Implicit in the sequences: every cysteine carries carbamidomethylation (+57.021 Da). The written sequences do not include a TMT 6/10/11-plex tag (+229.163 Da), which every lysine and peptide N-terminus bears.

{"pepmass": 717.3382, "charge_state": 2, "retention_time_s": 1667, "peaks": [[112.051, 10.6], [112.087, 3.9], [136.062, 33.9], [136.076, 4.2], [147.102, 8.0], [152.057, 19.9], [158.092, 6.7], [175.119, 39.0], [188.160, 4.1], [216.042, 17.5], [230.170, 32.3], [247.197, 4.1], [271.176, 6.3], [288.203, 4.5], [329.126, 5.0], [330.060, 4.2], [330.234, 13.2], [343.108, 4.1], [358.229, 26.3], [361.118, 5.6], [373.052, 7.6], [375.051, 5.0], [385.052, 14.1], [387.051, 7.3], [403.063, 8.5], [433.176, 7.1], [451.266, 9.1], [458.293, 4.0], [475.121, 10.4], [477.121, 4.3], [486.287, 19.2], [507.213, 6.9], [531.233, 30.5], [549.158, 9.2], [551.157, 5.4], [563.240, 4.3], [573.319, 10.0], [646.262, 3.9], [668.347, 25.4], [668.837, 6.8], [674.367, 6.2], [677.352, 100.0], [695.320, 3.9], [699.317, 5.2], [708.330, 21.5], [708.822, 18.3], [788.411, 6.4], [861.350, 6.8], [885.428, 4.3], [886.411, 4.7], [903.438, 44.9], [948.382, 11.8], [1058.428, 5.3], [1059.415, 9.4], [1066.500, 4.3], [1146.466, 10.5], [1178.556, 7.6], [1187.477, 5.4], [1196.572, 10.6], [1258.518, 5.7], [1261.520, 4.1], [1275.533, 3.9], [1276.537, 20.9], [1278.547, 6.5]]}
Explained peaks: 175.119 [y(1)] | 288.203 [y(2)] | 531.233 [y(3)] | 646.262 [y(4)] | 861.350 [y(6)] | 948.382 [y(7)] | 358.229 [b(1)] | 486.287 [b(2)] | 573.319 [b(3)] | 674.367 [b(4)] | 788.411 [b(5)] | 903.438 [b(6)] | 1146.466 [b(7)] | 158.092 [y(1)-NH3] | 271.176 [y(2)-NH3] | 1058.428 [y(8)-H2O] | 1059.415 [y(8)-NH3] | 885.428 [b(6)-H2O] | 886.411 [b(6)-NH3] | 330.234 [a(1)] | 458.293 [a(2)] | 668.347 [precursor-H3PO4++] | 708.330 [precursor-H2O++] | 708.822 [precursor-NH3++] | 112.087 [R-NH3 immonium] | 136.076 [Y immonium] | 216.042 [Y(ph) immonium] | 230.170 [tag ion]
Best candidate: QQSTNDY[Phospho]IR
Chance of being right: 99%
Not ruled out: none
Modified residues: phosphorylation on Y7
Elemental formula: C54[13C]4H94N16[15N]O23P
Calculated monoisotopic mass: 1432.6551 Da
Share of listed intensity explained: 51%
Protein match: CKLF-like MARVEL transmembrane domain-containing protein 4 (CMTM4, Q8IZR5)
Residues: 181-189
Species: Homo sapiens
Measured neutral mass: 1432.662 Da
Residues the ladder does not order: none

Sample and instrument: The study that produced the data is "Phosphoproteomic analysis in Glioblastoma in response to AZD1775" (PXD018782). Source organism: Homo sapiens. Sample conditions: strain: patient-derived xenograft line GBM22; material: glioblastoma xenograft tumour tissue; health: glioblastoma; method: TMT6plex labelling. The digesting enzyme was trypsin. Dissociation method: HCD.